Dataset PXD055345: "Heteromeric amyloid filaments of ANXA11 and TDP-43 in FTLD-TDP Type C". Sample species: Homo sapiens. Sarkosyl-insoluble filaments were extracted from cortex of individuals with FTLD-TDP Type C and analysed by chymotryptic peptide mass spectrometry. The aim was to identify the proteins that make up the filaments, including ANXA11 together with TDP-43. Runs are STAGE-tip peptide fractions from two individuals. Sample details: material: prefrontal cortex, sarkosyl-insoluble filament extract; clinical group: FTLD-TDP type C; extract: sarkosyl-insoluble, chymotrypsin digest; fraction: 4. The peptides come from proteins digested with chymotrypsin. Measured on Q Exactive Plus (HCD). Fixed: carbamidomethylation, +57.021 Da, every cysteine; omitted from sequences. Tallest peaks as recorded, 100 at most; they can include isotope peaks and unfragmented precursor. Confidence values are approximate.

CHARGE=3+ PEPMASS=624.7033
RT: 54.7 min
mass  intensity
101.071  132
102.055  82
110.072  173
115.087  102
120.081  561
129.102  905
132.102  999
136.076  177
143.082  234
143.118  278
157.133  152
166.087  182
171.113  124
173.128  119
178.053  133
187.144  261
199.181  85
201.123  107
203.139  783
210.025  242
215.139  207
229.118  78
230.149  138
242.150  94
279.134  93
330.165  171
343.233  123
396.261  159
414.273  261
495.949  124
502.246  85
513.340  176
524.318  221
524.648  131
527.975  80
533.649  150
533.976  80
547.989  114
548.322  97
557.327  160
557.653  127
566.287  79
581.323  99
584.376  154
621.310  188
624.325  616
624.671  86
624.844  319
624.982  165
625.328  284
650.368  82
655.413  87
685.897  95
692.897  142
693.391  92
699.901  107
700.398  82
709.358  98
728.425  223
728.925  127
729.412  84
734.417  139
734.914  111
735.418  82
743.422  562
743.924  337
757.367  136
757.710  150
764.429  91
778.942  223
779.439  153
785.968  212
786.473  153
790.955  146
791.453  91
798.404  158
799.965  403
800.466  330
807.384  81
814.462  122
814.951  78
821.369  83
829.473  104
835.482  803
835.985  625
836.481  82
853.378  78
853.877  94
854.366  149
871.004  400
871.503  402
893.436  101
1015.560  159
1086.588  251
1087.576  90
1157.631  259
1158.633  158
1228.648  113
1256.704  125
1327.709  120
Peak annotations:
- 132.102: y1+
- 203.139: y2+
- 215.139: b2+
- 343.233: b3+
- 414.273: b4+
- 513.340: b5+
- 584.376: b6+
- 655.413: b7+
- 650.368: b13++
- 699.901: b14++
- 743.422: b15++
- 799.965: b16++
- 835.482: b17++
- 871.004: b18++
- 396.261: b4-H2O+
- 734.417: b15-H2O++
- 790.955: b16-H2O++
- 187.144: a2+
- 242.150: int AVA
- 102.055: Imm-E
- 700.398: b14++ 13C
- 734.914: b15-H2O++ 13C
- 735.418: b15-H2O++ 13C2
- 743.924: b15++ 13C
- 791.453: b16-H2O++ 13C
- 800.466: b16++ 13C
- 835.985: b17++ 13C
- 836.481: b17++ 13C2
- 871.503: b18++ 13C
Call: ITKAVAASKERSGVSLAAL (prob. 0.99)
Formula: C81H146N24O26
Matched intensity: 41%
Backbone bonds with an ion: 12 of 18
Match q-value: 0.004
Observed mass: 1871.088 Da
Order not shown by the fragments: I1-T2, S8-G13